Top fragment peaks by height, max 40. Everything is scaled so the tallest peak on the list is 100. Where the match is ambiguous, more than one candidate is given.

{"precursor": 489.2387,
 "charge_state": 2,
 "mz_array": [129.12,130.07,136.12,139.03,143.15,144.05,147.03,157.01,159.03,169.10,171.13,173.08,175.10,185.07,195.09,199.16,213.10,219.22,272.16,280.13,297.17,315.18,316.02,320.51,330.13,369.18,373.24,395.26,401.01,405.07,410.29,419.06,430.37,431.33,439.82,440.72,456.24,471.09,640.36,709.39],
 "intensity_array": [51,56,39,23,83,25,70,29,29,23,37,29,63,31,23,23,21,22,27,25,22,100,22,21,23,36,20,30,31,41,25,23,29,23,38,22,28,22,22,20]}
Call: AVS(+79.97)PLDPAK, near certain, 99%
Precursor error: -0.2 ppm | Share of listed intensity explained: 38% | Bonds covered: 6 of 8 | Protein match: AT-rich interactive domain-containing protein 5B (Arid5b, Q8BM75) | Taxon: Mus musculus | Neutral mass: 976.463 Da | Residues whose order the peaks leave open: A1-V2, P7-A8
Ions assigned: 315.18: y(3), 143.15: a(2), 147.03: y(1), 129.12: y(1)-H2O, 439.82: precursor-H3PO4++, 171.13: b(2), 430.37: y(4), 272.16: y(5)++, 640.36: y(6), 297.17: y(3)-H2O, 709.39: y(7)-H3PO4

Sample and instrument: Species of origin: Mus musculus. Instrument | Orbitrap Fusion Lumos. Expect fragment mass errors of up to 0.5 m/z.